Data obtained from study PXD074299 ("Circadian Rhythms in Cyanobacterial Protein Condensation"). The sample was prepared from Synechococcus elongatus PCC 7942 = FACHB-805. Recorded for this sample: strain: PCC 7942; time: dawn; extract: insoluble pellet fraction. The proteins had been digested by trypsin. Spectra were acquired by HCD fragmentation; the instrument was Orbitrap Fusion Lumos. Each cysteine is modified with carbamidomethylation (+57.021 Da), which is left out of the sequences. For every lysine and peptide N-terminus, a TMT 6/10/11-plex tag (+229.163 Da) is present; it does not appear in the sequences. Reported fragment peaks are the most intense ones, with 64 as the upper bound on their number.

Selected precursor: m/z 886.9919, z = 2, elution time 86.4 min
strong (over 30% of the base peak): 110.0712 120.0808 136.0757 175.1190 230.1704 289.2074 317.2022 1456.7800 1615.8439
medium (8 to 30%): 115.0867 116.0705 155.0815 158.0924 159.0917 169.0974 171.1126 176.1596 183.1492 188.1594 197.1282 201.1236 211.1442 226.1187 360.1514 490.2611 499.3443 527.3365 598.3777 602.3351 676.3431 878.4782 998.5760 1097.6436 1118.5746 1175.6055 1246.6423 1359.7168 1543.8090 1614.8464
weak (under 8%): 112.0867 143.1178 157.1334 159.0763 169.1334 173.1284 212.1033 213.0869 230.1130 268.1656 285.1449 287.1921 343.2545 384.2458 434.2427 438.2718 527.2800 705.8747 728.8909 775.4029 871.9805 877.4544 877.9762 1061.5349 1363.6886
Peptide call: SPLAGTELVWLSDR, probability 0.99
Explained intensity: 60%
Bond coverage: 9 of 13
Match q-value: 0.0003
Neutral mass: 1771.969 Da
Order taken from the database: T6-L8, L11-D13
Labelled peaks:
175.12 y1
490.26 y4
676.34 y5
775.40 y6
1118.57 y9
1175.61 y10
1246.64 y11
1359.72 y12
1456.78 y13
728.89 y13(2+)
317.20 b1
527.34 b3
598.38 b4
998.58 b8
1097.64 b9
158.09 y1-NH3
360.15 y3-NH3
289.21 a1
499.34 a3
877.98 parent-H2O(2+)
878.48 parent-NH3(2+)
159.08 int(GT)
173.13 int(LS-CO)
183.15 int(PL-CO)
201.12 int(LS)
211.14 int(PL)
212.10 int(AGT-H2O)
230.11 int(AGT)
112.09 immonium R-NH3
159.09 immonium W
230.17 intact tag